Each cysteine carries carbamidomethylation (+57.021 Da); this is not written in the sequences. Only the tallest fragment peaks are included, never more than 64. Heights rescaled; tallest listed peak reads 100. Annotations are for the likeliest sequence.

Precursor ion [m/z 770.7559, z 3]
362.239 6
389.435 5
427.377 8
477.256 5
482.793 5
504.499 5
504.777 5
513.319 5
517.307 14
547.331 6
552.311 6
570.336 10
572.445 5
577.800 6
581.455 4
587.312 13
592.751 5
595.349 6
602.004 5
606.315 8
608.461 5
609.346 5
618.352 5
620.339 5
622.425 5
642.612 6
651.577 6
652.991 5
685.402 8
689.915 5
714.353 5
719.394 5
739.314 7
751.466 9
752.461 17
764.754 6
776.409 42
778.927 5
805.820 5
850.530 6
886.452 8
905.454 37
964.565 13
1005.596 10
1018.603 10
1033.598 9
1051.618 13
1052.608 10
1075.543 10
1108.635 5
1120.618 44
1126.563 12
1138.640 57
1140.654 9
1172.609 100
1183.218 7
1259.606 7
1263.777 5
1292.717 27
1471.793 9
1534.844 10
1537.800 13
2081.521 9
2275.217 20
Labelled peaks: y6 = 606.315 | y7 = 719.394 | y8 = 776.409 | y9 = 905.454 | y11 = 1075.543 | y12 = 1172.609 | b6 = 622.425 | b7 = 751.466 | b8 = 850.530 | b9 = 964.565 | b9++ = 482.793 | b10 = 1051.618 | b11 = 1138.640 | b12++ = 618.352 | b13 = 1292.717 | b15 = 1534.844 | y12-H2O++ = 577.800 | b10-H2O = 1033.598 | b10-H2O++ = 517.307 | b11-H2O = 1120.618 | b12-H2O++ = 609.346 | p-H2O+++ = 764.754
Peptide call: KGPLLLEVNSSPGLEGIETATGK (confidence 99%)
Modified residues: none; Elemental formula: C101H172N26O35; Calculated monoisotopic mass: 2309.2478 Da; Mass error: -0.9 ppm; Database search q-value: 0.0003; Observed mass: 2309.246 Da; Order not fixed by the main ion series: K1-L6, E18-K23

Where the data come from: The digestion used trypsin. The experiment used timsTOF Pro as its mass spectrometer.